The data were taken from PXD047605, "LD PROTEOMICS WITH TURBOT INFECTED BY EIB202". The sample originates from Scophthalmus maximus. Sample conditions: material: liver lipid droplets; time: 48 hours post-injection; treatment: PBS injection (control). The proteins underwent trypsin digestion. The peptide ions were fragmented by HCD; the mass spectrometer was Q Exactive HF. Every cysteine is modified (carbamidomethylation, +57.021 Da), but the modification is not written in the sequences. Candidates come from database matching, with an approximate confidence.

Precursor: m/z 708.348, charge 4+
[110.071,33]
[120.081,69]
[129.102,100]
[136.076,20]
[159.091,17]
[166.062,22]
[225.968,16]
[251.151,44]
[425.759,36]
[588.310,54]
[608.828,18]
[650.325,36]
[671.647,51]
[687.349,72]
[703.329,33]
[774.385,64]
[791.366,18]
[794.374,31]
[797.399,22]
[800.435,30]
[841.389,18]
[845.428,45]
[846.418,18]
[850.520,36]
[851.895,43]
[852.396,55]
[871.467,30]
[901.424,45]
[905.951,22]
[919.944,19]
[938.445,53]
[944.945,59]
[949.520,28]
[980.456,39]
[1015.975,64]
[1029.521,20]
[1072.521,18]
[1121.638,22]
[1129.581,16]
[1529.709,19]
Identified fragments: Imm-H (110.071) | Imm-F (120.081) | Imm-W (159.091) | y5 (588.310) | b6 (687.349) | y6 (774.385) | y13++ (794.374) | b7 (800.435) | y7 (845.428) | y14++ (851.895) | y14++ isotope (852.396) | b8 (871.467) | y15++ (901.424) | b17++ (919.944) | y16++ (944.945) | y17++ (980.456) | y18++ (1015.975) | b10 (1029.521) | y19++ (1072.521)
Peptide call: KIGCEVIAASVDSHFSHFAWTNTPR
Conf.: 90%
Elemental formula: C126H188N36O37S
Bonds covered: 11 of 24
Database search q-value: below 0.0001
Neutral mass: 2829.363 Da
Residues whose order the peaks leave open: K1-V6, S13-H17, T21-R25